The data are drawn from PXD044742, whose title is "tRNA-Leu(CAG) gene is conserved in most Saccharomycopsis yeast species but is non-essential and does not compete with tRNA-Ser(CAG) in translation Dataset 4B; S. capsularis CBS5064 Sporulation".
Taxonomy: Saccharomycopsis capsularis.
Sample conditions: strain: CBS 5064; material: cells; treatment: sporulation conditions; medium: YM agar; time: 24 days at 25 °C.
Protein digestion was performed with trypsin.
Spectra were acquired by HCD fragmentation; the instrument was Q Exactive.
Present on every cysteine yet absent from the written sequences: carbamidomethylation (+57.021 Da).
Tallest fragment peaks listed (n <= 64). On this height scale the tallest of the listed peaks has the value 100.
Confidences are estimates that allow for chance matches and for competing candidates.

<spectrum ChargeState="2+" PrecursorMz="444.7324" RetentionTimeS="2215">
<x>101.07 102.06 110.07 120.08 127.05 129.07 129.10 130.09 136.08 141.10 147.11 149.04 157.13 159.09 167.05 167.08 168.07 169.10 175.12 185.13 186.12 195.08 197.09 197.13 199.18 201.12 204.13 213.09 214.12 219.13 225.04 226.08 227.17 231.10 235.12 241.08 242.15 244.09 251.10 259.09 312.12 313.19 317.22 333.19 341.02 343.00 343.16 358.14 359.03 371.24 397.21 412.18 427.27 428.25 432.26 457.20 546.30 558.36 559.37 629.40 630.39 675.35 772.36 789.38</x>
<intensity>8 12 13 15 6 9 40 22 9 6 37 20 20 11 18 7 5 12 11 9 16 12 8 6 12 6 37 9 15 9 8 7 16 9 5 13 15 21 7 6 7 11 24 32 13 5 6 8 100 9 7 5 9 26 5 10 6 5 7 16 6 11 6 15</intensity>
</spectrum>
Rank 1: VNENVWK (99%)
PTMs: none
Molecular formula: C40H61N11O12
Calculated mass: 887.4501 Da
Intensity explained: 30%
Backbone bonds with an ion: 6 of 6
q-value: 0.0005
From protein: Phosphoenolpyruvate carboxykinase (ATP) (DASC09_025290, A0AAV5QL92)
Residues: 83-89
Stretches of unproven order: none
What each peak is: 129.10 y1-H2O | 147.11 y1 | 333.19 y2 | 130.09 y1-NH3 | 186.12 a2 | 214.12 b2 | 789.38 y6 | 102.06 imm. E | 159.09 imm. W | 675.35 y5 | 457.20 b4 | 358.14 NEN internal | 197.09 b2-NH3 | 343.16 b3 | 546.30 y4 | 772.36 y6-NH3 | 432.26 y3